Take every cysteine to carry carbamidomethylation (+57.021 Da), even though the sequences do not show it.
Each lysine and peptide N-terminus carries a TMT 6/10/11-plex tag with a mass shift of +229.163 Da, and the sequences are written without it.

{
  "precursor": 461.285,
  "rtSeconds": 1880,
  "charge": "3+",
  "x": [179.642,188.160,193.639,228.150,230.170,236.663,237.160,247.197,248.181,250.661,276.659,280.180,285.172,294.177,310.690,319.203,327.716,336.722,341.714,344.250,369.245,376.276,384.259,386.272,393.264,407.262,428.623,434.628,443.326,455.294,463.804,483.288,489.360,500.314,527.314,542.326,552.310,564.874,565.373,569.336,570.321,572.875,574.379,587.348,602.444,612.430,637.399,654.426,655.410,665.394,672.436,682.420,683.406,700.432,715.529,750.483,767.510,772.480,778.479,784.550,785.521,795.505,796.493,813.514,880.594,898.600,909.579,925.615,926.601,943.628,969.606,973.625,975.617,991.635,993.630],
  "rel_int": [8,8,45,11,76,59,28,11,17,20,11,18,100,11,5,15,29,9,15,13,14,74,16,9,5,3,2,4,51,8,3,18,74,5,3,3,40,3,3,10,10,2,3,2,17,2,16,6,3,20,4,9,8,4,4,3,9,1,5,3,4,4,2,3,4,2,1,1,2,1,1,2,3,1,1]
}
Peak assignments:
376.276 → y1
489.360 → y2
602.444 → y3
715.529 → y4
386.272 → b1
193.639 → b1 2+
500.314 → b2
250.661 → b2 2+
784.550 → y5-H3PO4
898.600 → y6-H3PO4
483.288 → b2-NH3
569.336 → b3-H3PO4
285.172 → b3-H3PO4 2+
682.420 → b4-H3PO4
341.714 → b4-H3PO4 2+
795.505 → b5-H3PO4
428.623 → parent-H3PO4 3+
230.170 → tag ion
ID: RNS[+79.9663]LILK
Probability correct: 0.90
Formula: C53[13C]8H111N14[15N]2O17P
Intensity explained: 48%
Precursor neutral mass: 1380.833 Da

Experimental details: This sample is of Homo sapiens origin. The sample: strain: SGBS; material: preadipocyte cells; extract: TiO2-enriched phosphopeptides; multiplexed conditions: control and GPR146 knockdown, 3 replicates each. Protease: trypsin. Acquisition details: instrument Orbitrap Fusion Lumos, fragmentation HCD.